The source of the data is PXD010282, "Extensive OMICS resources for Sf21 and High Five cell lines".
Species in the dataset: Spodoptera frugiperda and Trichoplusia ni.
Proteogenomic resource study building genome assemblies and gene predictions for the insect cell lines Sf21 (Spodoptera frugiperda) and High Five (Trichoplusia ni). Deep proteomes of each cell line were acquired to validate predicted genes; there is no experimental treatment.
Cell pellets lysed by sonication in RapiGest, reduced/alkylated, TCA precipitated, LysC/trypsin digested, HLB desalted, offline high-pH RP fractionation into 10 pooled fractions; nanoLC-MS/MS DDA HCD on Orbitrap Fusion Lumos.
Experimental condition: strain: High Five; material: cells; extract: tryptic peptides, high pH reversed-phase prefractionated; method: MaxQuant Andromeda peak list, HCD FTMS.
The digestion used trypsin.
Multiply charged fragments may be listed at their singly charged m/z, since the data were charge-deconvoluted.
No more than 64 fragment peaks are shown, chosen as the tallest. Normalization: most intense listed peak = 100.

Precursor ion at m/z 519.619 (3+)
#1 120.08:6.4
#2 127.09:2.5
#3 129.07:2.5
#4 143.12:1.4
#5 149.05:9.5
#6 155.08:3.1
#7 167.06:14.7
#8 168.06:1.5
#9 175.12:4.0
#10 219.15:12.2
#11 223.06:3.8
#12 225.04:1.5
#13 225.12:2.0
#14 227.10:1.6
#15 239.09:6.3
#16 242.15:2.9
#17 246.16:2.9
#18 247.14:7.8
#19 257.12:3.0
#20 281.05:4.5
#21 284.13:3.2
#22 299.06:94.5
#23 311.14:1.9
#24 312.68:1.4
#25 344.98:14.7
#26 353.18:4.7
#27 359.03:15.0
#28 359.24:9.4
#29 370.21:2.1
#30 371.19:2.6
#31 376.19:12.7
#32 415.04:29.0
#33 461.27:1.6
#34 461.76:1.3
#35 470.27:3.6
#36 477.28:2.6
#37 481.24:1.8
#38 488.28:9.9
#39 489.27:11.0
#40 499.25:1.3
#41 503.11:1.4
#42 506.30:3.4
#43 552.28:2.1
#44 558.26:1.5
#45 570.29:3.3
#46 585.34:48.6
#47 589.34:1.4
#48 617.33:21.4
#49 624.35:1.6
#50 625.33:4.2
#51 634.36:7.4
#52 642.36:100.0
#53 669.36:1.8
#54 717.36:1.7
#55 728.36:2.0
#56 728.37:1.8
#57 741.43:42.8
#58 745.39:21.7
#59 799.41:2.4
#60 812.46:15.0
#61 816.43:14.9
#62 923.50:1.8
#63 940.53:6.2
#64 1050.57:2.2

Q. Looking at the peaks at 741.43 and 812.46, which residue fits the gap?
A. The peaks are 71.03 apart, matching alanine (A) with residue mass 71.04.

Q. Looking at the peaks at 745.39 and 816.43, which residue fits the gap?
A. They sit 71.04 apart, and that matches alanine (A) (residue mass 71.04).

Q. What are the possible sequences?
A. FVELQQAVGPELAR
Estimated confidence: 99%
Runners-up: none

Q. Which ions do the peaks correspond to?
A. [(120.08, "immonium F"), (127.09, "int. GP-28"), (155.08, "int. GP"), (175.12, "y1"), (219.15, "a2"), (227.10, "int. PE"), (242.15, "int. LQ"), (246.16, "y2"), (247.14, "b2"), (257.12, "int. QQ"), (284.13, "int. GPE"), (312.68, "y6-18(2+)"), (359.24, "y3"), (370.21, "int. LQQ"), (376.19, "b3"), (461.27, "a4"), (461.76, "y9-18(2+)"), (470.27, "y4-18"), (488.28, "y4"), (489.27, "b4"), (499.25, "int. ELQQ"), (585.34, "y5"), (589.34, "a5"), (617.33, "b5"), (624.35, "y6-18"), (625.33, "y6-17"), (642.36, "y6"), (728.36, "b6-17"), (741.43, "y7"), (745.39, "b6"), (812.46, "y8"), (816.43, "b7"), (923.50, "y9-17"), (940.53, "y9"), (1050.57, "y10-18")]

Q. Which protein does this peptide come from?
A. Protein phosphatase PP2A regulatory subunit A (LOC118270367, A0A9R0D6C8, Spodoptera frugiperda), residues 269 to 282; number of other genes with the same peptide: 2.

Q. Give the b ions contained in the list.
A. b2, b3, b4, b5, b6 and b7.